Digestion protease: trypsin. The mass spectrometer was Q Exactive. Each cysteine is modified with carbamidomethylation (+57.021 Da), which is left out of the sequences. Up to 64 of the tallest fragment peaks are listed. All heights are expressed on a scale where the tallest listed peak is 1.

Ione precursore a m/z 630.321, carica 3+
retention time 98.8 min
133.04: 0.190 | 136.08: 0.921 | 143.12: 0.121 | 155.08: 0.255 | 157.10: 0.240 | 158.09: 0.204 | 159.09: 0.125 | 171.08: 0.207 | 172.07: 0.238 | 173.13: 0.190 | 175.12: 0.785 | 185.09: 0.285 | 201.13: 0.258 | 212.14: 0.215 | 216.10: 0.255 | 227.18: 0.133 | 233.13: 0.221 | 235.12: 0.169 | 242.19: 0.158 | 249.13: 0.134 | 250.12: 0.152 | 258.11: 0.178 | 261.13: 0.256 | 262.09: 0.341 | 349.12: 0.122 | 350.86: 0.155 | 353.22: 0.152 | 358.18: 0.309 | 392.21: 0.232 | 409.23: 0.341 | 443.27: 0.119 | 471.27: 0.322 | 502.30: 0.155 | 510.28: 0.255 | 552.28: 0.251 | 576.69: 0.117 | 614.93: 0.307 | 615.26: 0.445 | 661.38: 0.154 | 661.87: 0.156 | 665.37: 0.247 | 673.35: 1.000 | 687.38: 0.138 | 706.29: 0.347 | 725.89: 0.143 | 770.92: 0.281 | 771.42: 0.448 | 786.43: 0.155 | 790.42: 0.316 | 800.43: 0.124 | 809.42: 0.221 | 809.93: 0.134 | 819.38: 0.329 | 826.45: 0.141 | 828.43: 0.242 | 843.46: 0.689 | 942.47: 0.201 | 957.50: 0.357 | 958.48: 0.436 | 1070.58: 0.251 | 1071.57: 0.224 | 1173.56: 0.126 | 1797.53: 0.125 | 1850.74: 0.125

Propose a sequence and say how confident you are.
TCSPPYILNGIYTPHR
Match confidence: near certain
Close rivals: nothing close

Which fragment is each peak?
673.35 -> y5, 136.08 -> immonium Y, 175.12 -> y1, 843.46 -> y7, 771.42 -> y13 2+ iso1, 957.50 -> y8, 706.29 -> b6, 409.23 -> y3, 262.09 -> b2, 819.38 -> b7, 471.27 -> int PPYI, 358.18 -> int PPY, 770.92 -> y13 2+, 510.28 -> y4, 1070.58 -> y9, 665.37 -> y11-NH3 2+, 392.21 -> y3-NH3, 158.09 -> y1-NH3, 133.04 -> immonium C(cam), 786.43 -> y6, 349.12 -> b3